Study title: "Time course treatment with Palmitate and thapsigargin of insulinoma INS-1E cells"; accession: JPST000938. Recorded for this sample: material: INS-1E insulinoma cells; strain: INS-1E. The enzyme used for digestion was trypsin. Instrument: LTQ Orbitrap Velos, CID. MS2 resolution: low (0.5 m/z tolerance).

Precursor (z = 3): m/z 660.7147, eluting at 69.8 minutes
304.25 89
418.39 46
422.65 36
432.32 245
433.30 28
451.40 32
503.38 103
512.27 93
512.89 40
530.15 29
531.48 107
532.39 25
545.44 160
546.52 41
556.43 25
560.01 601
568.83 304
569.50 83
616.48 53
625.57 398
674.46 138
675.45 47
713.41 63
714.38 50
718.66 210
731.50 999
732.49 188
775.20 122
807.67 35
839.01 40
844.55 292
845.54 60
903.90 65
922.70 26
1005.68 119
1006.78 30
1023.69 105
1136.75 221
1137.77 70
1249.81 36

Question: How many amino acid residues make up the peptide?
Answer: 14 amino acid residues.

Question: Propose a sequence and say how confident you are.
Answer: [iTRAQ8plex]-LLLYDTLLGELQER
Chance of being right: 99%

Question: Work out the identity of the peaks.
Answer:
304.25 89 y2+
418.39 46 b1+
422.65 36 unknown
432.32 245 y3+
433.30 28 y3+ isotope
451.40 32 unknown
503.38 103 a2+
512.27 93 unknown
512.89 40 unknown
530.15 29 y9++
531.48 107 b2+
532.39 25 b2+ isotope
545.44 160 y4+
546.52 41 y4+ isotope
556.43 25 unknown
560.01 601 b7-H2O++
568.83 304 b7++
569.50 83 unknown
616.48 53 unknown
625.57 398 b8++
674.46 138 y5+
675.45 47 y5+ isotope
713.41 63 y6-H2O+
714.38 50 unknown
718.66 210 b10++
731.50 999 y6+
732.49 188 y6+ isotope
775.20 122 b11++
807.67 35 b4+
839.01 40 b12++
844.55 292 y7+
845.54 60 y7+ isotope
903.90 65 unknown
922.70 26 b5+
1005.68 119 b6-H2O+
1006.78 30 b6-H2O+ isotope
1023.69 105 b6+
1136.75 221 b7+
1137.77 70 b7+ isotope
1249.81 36 b8+